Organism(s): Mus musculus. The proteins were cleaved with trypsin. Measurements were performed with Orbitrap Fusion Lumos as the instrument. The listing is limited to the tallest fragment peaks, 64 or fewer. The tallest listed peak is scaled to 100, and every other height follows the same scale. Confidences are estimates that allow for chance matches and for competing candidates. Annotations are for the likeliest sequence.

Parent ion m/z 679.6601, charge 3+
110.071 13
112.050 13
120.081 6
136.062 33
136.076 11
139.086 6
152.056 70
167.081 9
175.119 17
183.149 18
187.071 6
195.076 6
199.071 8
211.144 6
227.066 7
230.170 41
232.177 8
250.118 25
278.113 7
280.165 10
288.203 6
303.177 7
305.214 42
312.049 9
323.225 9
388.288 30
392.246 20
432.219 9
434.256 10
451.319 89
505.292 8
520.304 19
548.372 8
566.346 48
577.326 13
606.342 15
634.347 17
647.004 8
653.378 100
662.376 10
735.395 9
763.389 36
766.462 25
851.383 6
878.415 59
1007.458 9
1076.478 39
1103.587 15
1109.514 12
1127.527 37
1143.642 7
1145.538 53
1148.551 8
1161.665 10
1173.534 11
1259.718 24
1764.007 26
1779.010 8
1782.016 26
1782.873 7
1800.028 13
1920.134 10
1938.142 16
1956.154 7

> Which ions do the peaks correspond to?
451.319 = y_1, 566.346 = y_2, 653.378 = y_3, 766.462 = y_4, 392.246 = b_1, 520.304 = b_2, 577.326 = b_3, 634.347 = b_4, 763.389 = b_5, 878.415 = b_6, 1007.458 = b_7, 1076.478 = b_8-H3PO4, 1173.534 = b_9-H3PO4, 735.395 = a_5, 647.004 = precursor-H3PO4^3, 305.214 = cleaved tag

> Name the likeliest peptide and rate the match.
1. [TMTpro]-SQGGEDES[Phospho]PLSDK[TMTpro] (prob. 99%)

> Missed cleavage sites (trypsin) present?
No site was missed.